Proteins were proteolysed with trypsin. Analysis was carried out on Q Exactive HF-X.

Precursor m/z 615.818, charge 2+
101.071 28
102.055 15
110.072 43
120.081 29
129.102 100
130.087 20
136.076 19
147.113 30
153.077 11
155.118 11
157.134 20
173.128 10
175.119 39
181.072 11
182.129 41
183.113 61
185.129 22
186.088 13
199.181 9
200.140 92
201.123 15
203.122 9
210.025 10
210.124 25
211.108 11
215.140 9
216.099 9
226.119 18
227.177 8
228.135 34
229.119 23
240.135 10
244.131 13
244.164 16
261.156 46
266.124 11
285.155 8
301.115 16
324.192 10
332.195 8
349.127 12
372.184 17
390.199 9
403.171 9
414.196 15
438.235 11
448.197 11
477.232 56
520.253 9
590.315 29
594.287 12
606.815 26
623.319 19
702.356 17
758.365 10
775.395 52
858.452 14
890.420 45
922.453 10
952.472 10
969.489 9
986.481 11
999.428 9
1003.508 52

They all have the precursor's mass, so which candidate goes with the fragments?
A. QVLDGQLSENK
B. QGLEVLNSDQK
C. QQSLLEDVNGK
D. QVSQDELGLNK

Option A: QVLDGQLSENK. How many b and y ions match? 9 for A, 4 for B, 1 for C and 4 for D.

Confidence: very high
Peak assignments:
147.113 y1
261.156 y2
390.199 y3
477.232 y4
590.315 y5
775.395 y7
890.420 y8
1003.508 y9
228.135 b2
129.102 y1-H2O
130.087 y1-NH3
244.131 y2-NH3
372.184 y3-H2O
758.365 y7-NH3
986.481 y9-NH3
210.124 b2-H2O
211.108 b2-NH3
324.192 b3-NH3
438.235 b4-H2O
623.319 b6-H2O
952.472 b9-H2O
101.071 a1
200.140 a2
606.815 p-H2O++
173.128 int(LS-CO)
183.113 int(LS-H2O)
186.088 int(GQ)
201.123 int(LS)
229.119 int(LD)
301.115 int(DGQ)
414.196 int(LDGQ)
102.055 E immonium